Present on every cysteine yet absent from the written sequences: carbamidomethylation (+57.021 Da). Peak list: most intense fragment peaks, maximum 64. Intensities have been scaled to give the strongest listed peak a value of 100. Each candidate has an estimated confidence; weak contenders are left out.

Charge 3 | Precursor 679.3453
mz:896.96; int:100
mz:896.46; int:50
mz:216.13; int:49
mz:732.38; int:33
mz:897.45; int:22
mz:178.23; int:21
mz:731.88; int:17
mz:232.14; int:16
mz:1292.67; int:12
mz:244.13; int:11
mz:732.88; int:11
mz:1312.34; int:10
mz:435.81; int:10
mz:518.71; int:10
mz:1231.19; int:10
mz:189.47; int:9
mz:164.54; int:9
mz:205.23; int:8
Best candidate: unassigned

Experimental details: Sampled organism(s): Plasmodium berghei anka. The sample: strain: ANKA; extract: anti-HA co-immunoprecipitation. Fragment tolerance: 0.5 m/z.